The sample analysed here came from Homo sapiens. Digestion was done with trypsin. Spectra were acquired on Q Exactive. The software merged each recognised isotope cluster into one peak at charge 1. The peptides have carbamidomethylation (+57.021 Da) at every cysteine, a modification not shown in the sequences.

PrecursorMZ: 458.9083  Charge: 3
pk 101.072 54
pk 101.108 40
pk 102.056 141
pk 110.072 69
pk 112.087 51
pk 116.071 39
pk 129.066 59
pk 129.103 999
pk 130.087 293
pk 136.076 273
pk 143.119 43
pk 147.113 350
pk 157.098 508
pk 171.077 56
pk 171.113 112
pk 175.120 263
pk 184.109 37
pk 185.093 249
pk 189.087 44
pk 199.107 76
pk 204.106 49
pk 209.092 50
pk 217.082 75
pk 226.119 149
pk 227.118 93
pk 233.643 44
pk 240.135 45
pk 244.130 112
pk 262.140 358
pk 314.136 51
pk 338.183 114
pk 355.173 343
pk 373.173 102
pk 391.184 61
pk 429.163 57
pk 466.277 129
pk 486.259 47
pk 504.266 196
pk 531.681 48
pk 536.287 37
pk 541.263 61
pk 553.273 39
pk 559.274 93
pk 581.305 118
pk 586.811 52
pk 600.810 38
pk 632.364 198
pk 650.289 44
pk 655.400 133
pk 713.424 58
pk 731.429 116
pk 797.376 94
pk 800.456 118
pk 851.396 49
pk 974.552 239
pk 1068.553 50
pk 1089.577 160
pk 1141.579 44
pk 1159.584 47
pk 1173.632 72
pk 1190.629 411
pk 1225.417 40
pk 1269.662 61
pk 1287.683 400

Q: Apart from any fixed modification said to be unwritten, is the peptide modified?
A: Negative.

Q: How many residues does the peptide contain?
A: Peptide length = 12 residues.

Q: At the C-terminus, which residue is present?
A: K = lysine.

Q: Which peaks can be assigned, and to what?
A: 147.11 y1; 262.14 y2; 391.18 y3; 504.27 y4; 632.36 y5; 731.43 y6; 974.55 y8; 1089.58 y9; 1190.63 y10; 1287.68 y11; 185.09 b2; 129.10 y1-H2O; 130.09 y1-NH3; 244.13 y2-H2O; 373.17 y3-H2O; 486.26 y4-H2O; 713.42 y6-H2O; 536.29 y9-H2O^2+; 586.81 y10-H2O^2+; 1269.66 y11-H2O; 314.14 b6-NH3^2+; 157.10 a2; 171.11 internal PT-CO; 189.09 internal TD-CO; 199.11 internal PT; 217.08 internal TD; 429.16 internal PTDD; 101.11 immonium K; 102.06 immonium E

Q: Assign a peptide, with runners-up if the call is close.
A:
- SPTDDKVKIEDK, probability 99%